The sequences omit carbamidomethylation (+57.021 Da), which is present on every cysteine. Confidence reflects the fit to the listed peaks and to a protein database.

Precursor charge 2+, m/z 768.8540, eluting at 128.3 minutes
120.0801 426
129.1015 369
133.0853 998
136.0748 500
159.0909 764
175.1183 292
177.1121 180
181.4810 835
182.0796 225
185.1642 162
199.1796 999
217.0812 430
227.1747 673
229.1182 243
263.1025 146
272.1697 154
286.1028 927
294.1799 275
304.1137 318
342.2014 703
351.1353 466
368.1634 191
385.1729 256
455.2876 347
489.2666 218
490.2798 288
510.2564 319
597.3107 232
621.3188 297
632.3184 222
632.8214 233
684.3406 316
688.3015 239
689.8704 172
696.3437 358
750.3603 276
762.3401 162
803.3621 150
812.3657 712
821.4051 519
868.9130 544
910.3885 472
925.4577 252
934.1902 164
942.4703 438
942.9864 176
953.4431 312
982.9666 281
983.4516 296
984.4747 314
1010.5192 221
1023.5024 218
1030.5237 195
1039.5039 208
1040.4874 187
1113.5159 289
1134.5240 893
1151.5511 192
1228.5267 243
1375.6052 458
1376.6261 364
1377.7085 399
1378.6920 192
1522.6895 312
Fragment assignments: y1 (182.0796), y2 (368.1634), y9 (1134.5240), b2 (217.0812), b3 (304.1137), b7 (696.3437), b3-H2O (286.1028), b4-H2O (385.1729), b11-H2O (1151.5511), internal-VPP (294.1799), internal-PPVTD (510.2564), immonium Y (136.0748), immonium W (159.0909)
Likeliest peptide: SESVPPVTDWAWY, probability 0.99
PTMs: none | Formula: C73H97N15O22 | Calculated monoisotopic mass: 1535.6933 Da | Precursor error: +0.1 ppm | Matched intensity: 24% | Cleavages seen: 6 of 12 | Measured neutral mass: 1535.693 Da | Cleavage: one end was not made by the enzyme | Order taken from the database: S1-E2, P5-V7, T8-A11

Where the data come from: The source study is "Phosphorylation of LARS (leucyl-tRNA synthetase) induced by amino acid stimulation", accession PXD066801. Sample from Homo sapiens. Experimental condition: strain: HEK293T; material: cells; genotype: overexpression of FLAG-tagged LARS; extract: anti-FLAG affinity purification, in-gel digest of LARS band. The protein sample was treated with trypsin for digestion. Note that the instrument was Orbitrap Eclipse.